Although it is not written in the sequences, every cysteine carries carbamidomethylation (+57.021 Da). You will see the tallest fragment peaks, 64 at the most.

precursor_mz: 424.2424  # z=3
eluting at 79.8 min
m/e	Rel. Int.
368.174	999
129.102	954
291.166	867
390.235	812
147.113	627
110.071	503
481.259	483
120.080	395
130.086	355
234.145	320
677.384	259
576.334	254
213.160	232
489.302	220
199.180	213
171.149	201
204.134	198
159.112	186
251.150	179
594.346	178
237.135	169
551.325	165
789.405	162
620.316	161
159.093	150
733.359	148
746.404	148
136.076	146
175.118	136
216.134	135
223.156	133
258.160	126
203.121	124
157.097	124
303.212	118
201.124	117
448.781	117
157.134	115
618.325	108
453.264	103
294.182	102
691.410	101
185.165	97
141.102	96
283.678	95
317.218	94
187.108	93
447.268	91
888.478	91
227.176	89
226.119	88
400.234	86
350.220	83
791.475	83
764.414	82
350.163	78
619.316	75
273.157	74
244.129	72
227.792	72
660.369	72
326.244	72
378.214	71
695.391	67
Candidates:
* MVHILTSVVGSK (near certain)
Elemental formula: C56H99N15O16S | Theoretical neutral mass: 1269.7115 Da | Mass error: -4.8 ppm | Organism: Mus musculus
Fragment annotation: imm(H) (110.071) | y(1)-18 (129.102) | y(1)-17 (130.086) | y(1) (147.113) | int(VG) (157.097) | y(4)-17^2 (187.108) | int(IL-28) (199.180) | a(2) (203.121) | y(2)-18 (216.134) | int(HI-28) (223.156) | int(VGS-18) (226.119) | int(IL) (227.176) | y(2) (234.145) | int(VH) (237.135) | int(VGS) (244.129) | int(HI) (251.150) | y(3)-18 (273.157) | y(3) (291.166) | b(3)-18 (350.163) | int(VHI) (350.220) | b(3) (368.174) | y(4) (390.235) | a(4) (453.264) | b(4) (481.259) | y(5) (489.302) | y(6) (576.334) | b(5) (594.346) | y(7) (677.384) | b(6) (695.391) | b(7)-18 (764.414)

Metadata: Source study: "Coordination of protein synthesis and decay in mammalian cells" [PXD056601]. The material is from Mus musculus. Digest: trypsin. Instrument = Orbitrap Exploris 480; fragmentation = HCD.